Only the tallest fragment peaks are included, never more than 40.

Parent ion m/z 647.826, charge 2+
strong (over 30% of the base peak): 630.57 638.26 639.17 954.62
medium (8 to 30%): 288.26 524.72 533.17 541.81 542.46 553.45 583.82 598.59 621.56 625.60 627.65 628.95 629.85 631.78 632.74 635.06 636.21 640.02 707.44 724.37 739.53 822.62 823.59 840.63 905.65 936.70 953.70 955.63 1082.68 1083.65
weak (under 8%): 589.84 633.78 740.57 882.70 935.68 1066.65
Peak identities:
639.17 → prec-H2O^2
954.62 → y(7)
541.81 → y(8)^2
1082.68 → y(8)
598.59 → y(9)^2
553.45 → y(4)
739.53 → y(5)
822.62 → y(6)-H2O
955.63 → y(7) isotope
840.63 → y(6)
1083.65 → y(8) isotope
905.65 → b(7)
740.57 → y(5) isotope
Peptide matches:
1. VLQNTWYNEK (confidence 99%)
Modifications: none; Monoisotopic mass: 1293.6354 Da; Intensity explained: 43%; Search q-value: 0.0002; Neutral mass: 1293.637 Da

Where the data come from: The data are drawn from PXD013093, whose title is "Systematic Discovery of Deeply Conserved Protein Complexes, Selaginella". organism=Selaginella moellendorffii. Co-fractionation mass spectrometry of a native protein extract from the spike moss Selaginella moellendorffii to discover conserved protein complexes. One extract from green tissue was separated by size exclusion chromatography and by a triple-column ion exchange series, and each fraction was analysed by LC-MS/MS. Recorded for this sample: run type: fraction series; material: green tissue; extract: native protein extract, size exclusion chromatography; fraction: SEC fraction 06. The protease used was trypsin. Data were collected on Orbitrap Fusion Lumos. Fragments were measured at unit resolution, so match them within 0.5 m/z.